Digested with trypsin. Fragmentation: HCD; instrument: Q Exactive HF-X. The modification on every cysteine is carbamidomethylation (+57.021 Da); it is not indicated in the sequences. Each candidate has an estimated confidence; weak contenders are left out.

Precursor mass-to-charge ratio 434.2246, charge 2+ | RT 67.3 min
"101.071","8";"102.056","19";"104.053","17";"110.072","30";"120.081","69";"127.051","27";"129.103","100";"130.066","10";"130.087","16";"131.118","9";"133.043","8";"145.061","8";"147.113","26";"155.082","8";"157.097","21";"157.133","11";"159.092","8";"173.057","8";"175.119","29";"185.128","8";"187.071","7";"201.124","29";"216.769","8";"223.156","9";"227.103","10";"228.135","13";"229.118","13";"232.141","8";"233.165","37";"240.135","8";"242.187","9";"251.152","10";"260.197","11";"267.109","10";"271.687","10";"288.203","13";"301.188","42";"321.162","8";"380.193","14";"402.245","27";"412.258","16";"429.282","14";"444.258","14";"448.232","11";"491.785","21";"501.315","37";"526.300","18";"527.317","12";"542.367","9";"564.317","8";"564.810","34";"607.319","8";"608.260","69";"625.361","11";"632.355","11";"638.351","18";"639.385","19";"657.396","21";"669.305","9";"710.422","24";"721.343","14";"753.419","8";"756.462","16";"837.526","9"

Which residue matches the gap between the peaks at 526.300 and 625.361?
The distance between the peaks is 99.061, which fits the residue mass of valine (V), 99.068.

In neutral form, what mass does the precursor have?
The value is 866.435 Da, the product of (m/z − 1.00728) and 2.

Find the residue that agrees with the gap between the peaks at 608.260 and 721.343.
The peaks are 113.083 apart, matching leucine or isoleucine (L/I) with residue mass 113.084.

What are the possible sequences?
(-17.03)-QMVHEIK
Confidence: 0.95
Runners-up: nothing close

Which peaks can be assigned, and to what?
* 147.113 = y1
* 260.197 = y2
* 526.300 = y4
* 625.361 = y5
* 608.260 = b5
* 721.343 = b6
* 129.103 = y1-H2O
* 130.087 = y1-NH3
* 242.187 = y2-H2O
* 101.071 = imm(Q)
* 102.056 = imm(E)
* 104.053 = imm(M)
* 110.072 = imm(H)
Likely also present: VEGEIKVPEVDIKGPK, 4+, precursor 435.00. Ions: b2 229.118, y3 301.188, y4 429.282, y5 542.367, y6 657.396, y7 756.462